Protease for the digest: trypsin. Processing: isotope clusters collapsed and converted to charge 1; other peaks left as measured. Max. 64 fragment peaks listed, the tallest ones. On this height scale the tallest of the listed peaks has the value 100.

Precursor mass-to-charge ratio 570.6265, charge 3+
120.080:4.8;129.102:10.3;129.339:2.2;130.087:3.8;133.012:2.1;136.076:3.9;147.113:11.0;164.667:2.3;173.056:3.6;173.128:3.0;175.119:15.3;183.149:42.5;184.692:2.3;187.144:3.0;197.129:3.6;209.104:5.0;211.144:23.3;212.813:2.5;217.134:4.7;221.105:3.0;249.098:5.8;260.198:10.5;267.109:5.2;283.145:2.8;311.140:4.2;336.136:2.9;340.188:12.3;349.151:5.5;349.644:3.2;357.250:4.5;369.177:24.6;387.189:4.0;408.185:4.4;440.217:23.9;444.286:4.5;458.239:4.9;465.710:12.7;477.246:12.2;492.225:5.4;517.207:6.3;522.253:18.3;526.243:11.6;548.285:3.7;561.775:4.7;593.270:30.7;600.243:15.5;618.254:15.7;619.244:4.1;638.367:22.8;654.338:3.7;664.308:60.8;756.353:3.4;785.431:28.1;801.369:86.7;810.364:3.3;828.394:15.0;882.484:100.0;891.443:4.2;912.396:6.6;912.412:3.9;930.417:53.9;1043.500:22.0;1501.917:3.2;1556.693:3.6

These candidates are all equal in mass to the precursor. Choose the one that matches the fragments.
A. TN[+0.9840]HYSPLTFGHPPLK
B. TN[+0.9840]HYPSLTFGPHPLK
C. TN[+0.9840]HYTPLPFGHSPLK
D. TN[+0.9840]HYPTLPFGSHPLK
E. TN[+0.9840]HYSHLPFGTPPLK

C

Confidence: strong
Peaks accounted for: y1 at 147.11 | y2 at 260.20 | y3 at 357.25 | y4 at 444.29 | y6 at 638.37 | y7 at 785.43 | y8 at 882.48 | b4 at 517.21 | b5 at 618.25 | b7 at 828.39 | y1-H2O at 129.10 | y1-NH3 at 130.09 | b3-H2O at 336.14 | b5-H2O at 600.24 | b6-H2O++ at 349.15 | b6-NH3++ at 349.64 | internal PFGHS at 526.24 | Imm-F at 120.08 | Imm-Y at 136.08